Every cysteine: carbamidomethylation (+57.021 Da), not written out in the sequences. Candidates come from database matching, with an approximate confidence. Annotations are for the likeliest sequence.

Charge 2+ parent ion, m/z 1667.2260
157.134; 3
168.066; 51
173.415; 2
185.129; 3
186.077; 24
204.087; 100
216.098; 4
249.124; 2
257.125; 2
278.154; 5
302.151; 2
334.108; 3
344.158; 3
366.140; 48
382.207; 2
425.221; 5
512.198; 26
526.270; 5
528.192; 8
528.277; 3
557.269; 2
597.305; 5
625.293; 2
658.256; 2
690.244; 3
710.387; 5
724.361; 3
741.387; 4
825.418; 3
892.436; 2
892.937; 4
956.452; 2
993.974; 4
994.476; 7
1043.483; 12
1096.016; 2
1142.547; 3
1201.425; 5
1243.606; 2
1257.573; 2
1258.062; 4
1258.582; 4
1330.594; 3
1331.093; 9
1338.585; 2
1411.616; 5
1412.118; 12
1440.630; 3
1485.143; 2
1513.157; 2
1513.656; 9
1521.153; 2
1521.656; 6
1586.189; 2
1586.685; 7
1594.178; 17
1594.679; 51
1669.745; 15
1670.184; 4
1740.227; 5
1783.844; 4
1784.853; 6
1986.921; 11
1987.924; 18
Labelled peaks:
157.134 a2
168.066 oxonium HexNAc-2H2O
185.129 b2
186.077 oxonium HexNAc-H2O
204.087 oxonium HexNAc
216.098 int SQ
249.124 int TF
257.125 int QQ
278.154 y2
334.108 int SMD
344.158 int SQQ
366.140 oxonium HexHexNAc
382.207 b4-18
425.221 y3
512.198 oxonium HexHexNAcFuc
526.270 y4
528.192 oxonium Hex2HexNAc
528.277 b5
597.305 y5
625.293 b6-17
710.387 y6
724.361 b7-17
741.387 b7
825.418 y7
892.436 Y0^2
892.937 Y0^2 isotope
956.452 y8
993.974 Y1^2
994.476 Y1^2 isotope
1043.483 y9
1142.547 y10
1257.573 Y4^2
1338.585 Y5^2
1783.844 Y0
1784.853 Y0 isotope
1986.921 Y1
1987.924 Y1 isotope
Ranking:
  ALSQQNVSMDLATFMK plus an N-glycan near 1550 Da; its composition is open (confidence 0.90)
Neutral mass: 3332.437 Da

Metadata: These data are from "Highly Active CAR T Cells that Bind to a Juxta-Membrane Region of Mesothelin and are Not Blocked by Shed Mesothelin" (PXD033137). The sample comes from Homo sapiens. Conditions of this sample: extract: anti-MSLN affinity-purified shed MSLN, trypsin digest; fraction: fraction 5. Proteolysis was carried out with trypsin. Mass spectrometer: Orbitrap Fusion.